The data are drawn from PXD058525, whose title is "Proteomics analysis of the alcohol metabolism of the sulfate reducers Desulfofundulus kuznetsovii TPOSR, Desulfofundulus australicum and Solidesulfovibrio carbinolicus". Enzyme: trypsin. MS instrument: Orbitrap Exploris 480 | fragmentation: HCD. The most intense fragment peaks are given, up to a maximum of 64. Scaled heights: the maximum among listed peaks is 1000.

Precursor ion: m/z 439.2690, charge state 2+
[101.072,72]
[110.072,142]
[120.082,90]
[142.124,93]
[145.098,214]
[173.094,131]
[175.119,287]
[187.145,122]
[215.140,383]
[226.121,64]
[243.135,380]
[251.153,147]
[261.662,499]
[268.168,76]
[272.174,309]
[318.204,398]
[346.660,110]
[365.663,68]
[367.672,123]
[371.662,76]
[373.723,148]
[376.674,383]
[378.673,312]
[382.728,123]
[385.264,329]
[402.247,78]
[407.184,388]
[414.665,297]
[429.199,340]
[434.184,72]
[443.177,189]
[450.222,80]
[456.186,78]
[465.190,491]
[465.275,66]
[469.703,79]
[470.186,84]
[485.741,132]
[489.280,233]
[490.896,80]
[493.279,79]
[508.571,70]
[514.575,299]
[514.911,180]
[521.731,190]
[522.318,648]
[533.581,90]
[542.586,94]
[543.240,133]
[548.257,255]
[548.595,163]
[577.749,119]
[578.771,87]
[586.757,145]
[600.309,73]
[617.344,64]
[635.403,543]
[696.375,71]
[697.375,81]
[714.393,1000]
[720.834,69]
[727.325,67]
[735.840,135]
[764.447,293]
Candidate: LELHLPR, 99%
Calculated monoisotopic mass: 876.5181 Da
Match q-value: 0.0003
Protein: Molecular chaperone Hsp20 (C3Y92_04350, A0A4P6HHB9)
Position in protein: 102-108
Neutral mass: 876.523 Da
Specificity: one end was not made by the enzyme
Ion assignments:
110.07: imm. H
175.12: y1
215.14: a2
243.14: b2
261.66: y4(2+)
272.17: y2
318.20: y5(2+)
373.72: y6-H2O(2+)
382.73: y6(2+)
493.28: b4
522.32: y4
635.40: y5
764.45: y6